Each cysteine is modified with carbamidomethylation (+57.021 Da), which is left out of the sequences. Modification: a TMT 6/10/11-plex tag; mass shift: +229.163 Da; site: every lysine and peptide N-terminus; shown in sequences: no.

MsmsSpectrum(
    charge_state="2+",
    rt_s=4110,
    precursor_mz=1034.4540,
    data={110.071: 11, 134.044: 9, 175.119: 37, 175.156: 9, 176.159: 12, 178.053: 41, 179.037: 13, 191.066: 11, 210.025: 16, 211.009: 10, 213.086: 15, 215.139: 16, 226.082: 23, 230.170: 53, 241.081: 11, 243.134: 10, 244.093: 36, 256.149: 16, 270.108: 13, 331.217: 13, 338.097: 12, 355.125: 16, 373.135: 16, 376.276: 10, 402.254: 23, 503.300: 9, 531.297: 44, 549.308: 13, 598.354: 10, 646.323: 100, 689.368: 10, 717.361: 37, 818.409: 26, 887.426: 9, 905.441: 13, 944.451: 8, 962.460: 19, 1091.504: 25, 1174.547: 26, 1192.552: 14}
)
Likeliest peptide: TAEN[+0.9840]ATSGETLEENEAGD
ID confidence: 99%
PTMs: deamidation on N4
Formula: C79[13C]4H131N20[15N]O40
Error: -1.6 ppm
Explained intensity: 65%
Organism: Homo sapiens
Measured neutral mass: 2066.893 Da
Order taken from the database: L11-A16
Peak assignments: 134.044 y(1), 191.066 y(2), 215.139 int TL, 230.170 whole tag, 243.134 int LE, 244.093 y(3)-H2O, 331.217 b(1), 373.135 y(4)-H2O, 402.254 b(2), 503.300 a(3), 531.297 b(3), 646.323 b(4), 689.368 a(5), 717.361 b(5), 818.409 b(6), 887.426 b(7)-H2O, 905.441 b(7), 944.451 b(8)-H2O, 962.460 b(8), 1091.504 b(9), 1174.547 b(10)-H2O, 1192.552 b(10)

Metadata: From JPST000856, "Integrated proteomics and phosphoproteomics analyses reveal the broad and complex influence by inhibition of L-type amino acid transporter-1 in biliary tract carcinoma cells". The sample was obtained from Homo sapiens. Experimental condition: strain: KKU-213; material: biliary tract cancer cells; extract: whole proteome. Cleavage enzyme: trypsin. Note that the instrument was Q Exactive.